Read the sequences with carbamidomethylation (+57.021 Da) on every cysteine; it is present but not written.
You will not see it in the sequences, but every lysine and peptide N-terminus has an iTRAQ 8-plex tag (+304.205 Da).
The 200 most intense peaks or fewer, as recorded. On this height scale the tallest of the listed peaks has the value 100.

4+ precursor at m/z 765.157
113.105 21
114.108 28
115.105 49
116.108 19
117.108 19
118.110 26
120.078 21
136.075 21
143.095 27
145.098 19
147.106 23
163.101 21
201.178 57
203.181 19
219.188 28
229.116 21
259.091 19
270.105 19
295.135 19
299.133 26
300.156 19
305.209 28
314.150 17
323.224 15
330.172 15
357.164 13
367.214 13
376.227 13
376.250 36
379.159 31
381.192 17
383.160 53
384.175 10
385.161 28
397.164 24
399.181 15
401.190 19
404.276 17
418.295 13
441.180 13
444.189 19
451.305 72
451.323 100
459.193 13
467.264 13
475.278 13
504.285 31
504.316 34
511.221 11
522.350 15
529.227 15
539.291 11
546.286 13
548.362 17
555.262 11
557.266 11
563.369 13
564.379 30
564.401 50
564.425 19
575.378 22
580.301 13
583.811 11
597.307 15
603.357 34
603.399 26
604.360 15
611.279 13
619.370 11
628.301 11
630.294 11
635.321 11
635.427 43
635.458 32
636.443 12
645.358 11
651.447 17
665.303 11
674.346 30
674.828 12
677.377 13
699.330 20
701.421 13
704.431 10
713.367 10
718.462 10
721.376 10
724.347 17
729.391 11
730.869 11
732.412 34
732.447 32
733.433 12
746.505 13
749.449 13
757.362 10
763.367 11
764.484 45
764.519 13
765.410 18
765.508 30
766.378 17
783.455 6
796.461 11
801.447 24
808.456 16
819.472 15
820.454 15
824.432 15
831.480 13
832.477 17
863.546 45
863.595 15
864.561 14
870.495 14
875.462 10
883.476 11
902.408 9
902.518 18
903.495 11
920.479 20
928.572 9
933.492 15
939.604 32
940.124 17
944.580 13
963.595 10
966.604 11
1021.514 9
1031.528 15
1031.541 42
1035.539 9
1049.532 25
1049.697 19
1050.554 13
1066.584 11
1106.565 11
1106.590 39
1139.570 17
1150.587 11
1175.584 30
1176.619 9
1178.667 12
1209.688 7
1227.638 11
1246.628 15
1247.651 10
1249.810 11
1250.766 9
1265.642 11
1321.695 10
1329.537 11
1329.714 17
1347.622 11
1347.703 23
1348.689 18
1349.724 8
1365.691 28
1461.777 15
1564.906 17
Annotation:
mz,ion
113.105,tag reporter
114.108,tag reporter
115.105,tag reporter
116.108,tag reporter
117.108,tag reporter
118.110,tag reporter
300.156,int. VEA
376.250,b1
451.323,y1
504.316,b2
564.401,y2
575.378,a3
635.427,y3
732.412,b4
801.447,b5-H2O
863.546,y5
1031.528,b7-H2O
1049.532,b7
1106.565,b8
1175.584,b9-H2O
1246.628,b10-H2O
1365.691,b11
Proposed peptides:
1. AQVESTEGSATIAATSAESVVEALK, fairly high, 90%
Modifications: only the fixed ones
Formula: C116[13C]14H221N33[15N]2O48
Calculated monoisotopic mass: 3056.6339 Da
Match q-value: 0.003
Neutral mass: 3056.599 Da
Order not fixed by the main ion series: V3-E4, S5-E7, S9-T11, I12-V20, V21-E22

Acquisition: The sample comes from Arachis hypogaea. The sample: run type: fraction series; material: shell; extract: high-pH reversed-phase peptide fraction; itraq channels: mixed treatment conditions. Digestion: trypsin. Spectra were acquired on TripleTOF 5600.